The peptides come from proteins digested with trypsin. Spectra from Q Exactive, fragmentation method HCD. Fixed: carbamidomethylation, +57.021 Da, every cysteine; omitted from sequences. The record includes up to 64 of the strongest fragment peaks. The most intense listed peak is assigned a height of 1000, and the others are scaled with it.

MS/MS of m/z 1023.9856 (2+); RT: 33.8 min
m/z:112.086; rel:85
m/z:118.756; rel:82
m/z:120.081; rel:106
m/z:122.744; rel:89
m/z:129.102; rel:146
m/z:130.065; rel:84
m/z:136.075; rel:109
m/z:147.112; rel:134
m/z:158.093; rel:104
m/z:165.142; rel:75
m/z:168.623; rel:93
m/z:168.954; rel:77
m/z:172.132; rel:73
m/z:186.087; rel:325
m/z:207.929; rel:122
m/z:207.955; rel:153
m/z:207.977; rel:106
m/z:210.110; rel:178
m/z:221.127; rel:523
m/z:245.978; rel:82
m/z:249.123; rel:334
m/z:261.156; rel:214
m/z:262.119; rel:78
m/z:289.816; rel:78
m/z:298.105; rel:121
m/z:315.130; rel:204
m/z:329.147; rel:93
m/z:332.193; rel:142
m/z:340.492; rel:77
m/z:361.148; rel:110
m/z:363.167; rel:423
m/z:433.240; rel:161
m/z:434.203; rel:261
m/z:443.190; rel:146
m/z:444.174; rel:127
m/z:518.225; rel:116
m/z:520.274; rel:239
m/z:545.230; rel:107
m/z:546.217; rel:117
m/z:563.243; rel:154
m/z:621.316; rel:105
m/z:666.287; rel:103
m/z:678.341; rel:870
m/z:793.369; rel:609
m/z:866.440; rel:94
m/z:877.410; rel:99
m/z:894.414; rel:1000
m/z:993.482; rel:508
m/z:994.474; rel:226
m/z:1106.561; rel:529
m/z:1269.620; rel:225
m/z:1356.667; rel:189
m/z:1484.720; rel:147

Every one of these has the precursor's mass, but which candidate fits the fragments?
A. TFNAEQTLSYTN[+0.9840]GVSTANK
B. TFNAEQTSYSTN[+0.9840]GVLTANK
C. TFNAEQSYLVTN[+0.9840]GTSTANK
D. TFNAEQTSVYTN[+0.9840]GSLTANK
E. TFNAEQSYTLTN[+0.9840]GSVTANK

TFNAEQSYLVTN[+0.9840]GTSTANK, listed as C.

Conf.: secure
Peak identities: 147.112 y_1 | 261.156 y_2 | 332.193 y_3 | 433.240 y_4 | 520.274 y_5 | 621.316 y_6 | 678.341 y_7 | 793.369 y_8 | 894.414 y_9 | 993.482 y_10 | 1106.561 y_11 | 1269.620 y_12 | 1356.667 y_13 | 1484.720 y_14 | 249.123 b_2 | 363.167 b_3 | 434.203 b_4 | 563.243 b_5 | 129.102 y_1-18 | 545.230 b_5-18 | 546.217 b_5-17 | 221.127 a_2 | 158.093 NA-28 internal | 186.087 NA internal | 262.119 FN internal | 315.130 NAE internal | 329.147 AEQ internal | 443.190 NAEQ internal | 120.081 F immonium | 136.075 Y immonium